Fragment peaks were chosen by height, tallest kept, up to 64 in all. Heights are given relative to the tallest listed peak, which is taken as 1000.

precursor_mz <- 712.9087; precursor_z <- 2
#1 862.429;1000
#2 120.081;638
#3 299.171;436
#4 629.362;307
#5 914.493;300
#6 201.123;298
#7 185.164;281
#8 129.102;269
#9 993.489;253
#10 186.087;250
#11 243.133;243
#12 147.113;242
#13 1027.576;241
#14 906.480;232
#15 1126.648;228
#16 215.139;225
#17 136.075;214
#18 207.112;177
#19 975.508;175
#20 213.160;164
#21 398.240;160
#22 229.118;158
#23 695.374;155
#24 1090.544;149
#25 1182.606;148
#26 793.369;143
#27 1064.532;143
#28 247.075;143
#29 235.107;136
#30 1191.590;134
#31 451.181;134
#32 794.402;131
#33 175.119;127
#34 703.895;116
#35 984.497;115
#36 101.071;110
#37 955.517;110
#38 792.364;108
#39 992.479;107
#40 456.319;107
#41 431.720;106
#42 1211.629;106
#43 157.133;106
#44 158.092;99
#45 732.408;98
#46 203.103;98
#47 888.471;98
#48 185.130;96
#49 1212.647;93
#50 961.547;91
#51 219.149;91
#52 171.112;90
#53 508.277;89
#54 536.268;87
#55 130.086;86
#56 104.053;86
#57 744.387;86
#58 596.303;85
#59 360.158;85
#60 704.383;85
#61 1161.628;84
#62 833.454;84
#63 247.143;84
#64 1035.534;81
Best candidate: NAIVLGLDPSIANK 0.99
Chemical formula: C63H109N17O20
Calculated mass: 1423.8035 Da
Explained intensity: 25%
Stretches of unproven order: N1-A2, G6-L7, P9-N13
Explained peaks: 147.113 -> y(1) +K, 629.362 -> y(6), 744.387 -> y(7) +D, 914.493 -> y(9) +GL, 1027.576 -> y(10) +L, 1126.648 -> y(11) +V, 186.087 -> b(2) +NA, 299.171 -> b(3) +I, 398.240 -> b(4) +V, 129.102 -> y(1)-H2O, 130.086 -> y(1)-NH3, 158.092 -> a(2)
Probable co-eluting peptide: FSTDLPEFAAAEK, charge 2, m/z 713.35; its peaks: 235.107 -> b(2), 451.181 -> b(4), 862.429 -> y(8), 975.508 -> y(9), 1090.544 -> y(10), 1191.590 -> y(11)

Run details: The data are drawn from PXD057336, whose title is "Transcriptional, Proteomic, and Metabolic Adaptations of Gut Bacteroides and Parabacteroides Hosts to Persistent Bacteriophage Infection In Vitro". Peptides were produced with trypsin as the protease. How were the spectra acquired? On Orbitrap Exploris 480, using HCD.